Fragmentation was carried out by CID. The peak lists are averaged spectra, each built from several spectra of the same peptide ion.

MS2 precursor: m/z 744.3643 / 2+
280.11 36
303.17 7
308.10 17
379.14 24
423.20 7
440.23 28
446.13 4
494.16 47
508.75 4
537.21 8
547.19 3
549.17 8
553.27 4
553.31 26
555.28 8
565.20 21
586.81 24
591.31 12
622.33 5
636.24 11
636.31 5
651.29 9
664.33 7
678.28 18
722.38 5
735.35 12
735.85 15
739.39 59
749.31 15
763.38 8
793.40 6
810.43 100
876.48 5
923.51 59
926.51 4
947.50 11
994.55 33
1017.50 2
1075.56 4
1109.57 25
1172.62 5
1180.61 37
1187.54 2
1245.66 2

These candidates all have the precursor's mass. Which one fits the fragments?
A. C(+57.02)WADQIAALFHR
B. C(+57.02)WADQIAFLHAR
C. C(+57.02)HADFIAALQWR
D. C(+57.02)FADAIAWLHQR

Select D (C(+57.02)FADAIAWLHQR). In terms of matched b and y ions, the counts are 1 for A, 1 for B, 1 for C and 17 for D.

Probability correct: 99%
Labelled peaks: 280.11 (a2), 303.17 (y2), 308.10 (b2), 379.14 (b3), 423.20 (y3-NH3), 440.23 (y3), 494.16 (b4), 537.21 (a5), 547.19 (b5-H2O), 553.31 (y4), 555.28 (y9^2+), 565.20 (b5), 664.33 (y11^2+), 678.28 (b6), 735.35 (p-H2O^2+), 735.85 (p-NH3^2+), 739.39 (y5), 749.31 (b7), 793.40 (y6-NH3), 810.43 (y6), 923.51 (y7), 994.55 (y8), 1109.57 (y9), 1180.61 (y10)